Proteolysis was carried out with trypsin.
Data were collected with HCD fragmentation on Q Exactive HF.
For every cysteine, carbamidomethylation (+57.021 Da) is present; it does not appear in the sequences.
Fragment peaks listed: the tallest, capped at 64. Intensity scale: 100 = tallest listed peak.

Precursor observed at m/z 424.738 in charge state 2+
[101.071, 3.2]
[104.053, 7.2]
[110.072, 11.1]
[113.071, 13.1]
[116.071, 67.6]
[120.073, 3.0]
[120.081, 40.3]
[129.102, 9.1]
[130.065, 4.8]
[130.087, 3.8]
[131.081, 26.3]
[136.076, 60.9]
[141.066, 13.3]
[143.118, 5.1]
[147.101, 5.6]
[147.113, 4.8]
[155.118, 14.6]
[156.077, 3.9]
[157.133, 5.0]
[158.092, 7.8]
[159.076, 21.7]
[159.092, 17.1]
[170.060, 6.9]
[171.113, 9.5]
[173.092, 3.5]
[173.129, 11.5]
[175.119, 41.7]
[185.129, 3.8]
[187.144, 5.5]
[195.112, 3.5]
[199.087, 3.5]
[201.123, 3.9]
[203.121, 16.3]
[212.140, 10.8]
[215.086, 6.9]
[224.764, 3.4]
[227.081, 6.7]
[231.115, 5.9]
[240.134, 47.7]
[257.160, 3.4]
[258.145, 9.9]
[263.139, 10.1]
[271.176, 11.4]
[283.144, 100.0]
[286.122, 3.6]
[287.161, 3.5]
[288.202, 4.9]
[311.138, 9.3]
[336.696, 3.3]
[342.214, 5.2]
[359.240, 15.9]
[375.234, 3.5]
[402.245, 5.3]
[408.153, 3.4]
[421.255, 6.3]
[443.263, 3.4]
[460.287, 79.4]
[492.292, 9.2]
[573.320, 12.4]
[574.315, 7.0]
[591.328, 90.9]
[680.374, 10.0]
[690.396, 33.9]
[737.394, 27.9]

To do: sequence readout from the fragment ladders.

Neutral precursor mass: 847.461 Da, from m/z 424.738 at charge 2+.

Starting from water plus a proton (19.018), the y series reads from the C-terminus:
y1 175.119: +156.101 = R
y2 288.202: +113.083 = L/I
y3 359.240: +71.038 = A
y4 460.287: +101.047 = T
y5 591.328: +131.041 = M
y6 690.396: +99.068 = V
Delta (MH+ - last y): 158.07 = a gap that could be A + S, or G + T

The b series goes from the N-terminus, and its starting value is a proton (1.007):
b2 159.076: +158.069 = a gap that could be A + S, or G + T
b3 258.145: +99.069 = V

That gives [158.069]VMTALR; these steps do not settle the rest. Each L may be isoleucine.

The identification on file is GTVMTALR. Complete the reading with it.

- GT: calculated 158.069, observed 158.069
Whole peptide: calculated 847.459 Da, measured 847.461.

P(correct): 0.99
Assignments:
- 104.053: imm. M
- 131.081: a(2)
- 141.066: b(2)-H2O
- 157.133: int(AL-CO)
- 158.092: y(1)-NH3
- 159.076: b(2)
- 173.092: int(TA)
- 173.129: int(TV-CO)
- 175.119: y(1)
- 185.129: int(AL)
- 201.123: int(TV)
- 203.121: int(VM-CO)
- 231.115: int(VM)
- 240.134: b(3)-H2O
- 258.145: b(3)
- 271.176: y(2)-NH3
- 287.161: y(5)-H2O++
- 288.202: y(2)
- 336.696: y(6)-H2O++
- 342.214: y(3)-NH3
- 359.240: y(3)
- 443.263: y(4)-NH3
- 460.287: y(4)
- 573.320: y(5)-H2O
- 591.328: y(5)
- 690.396: y(6)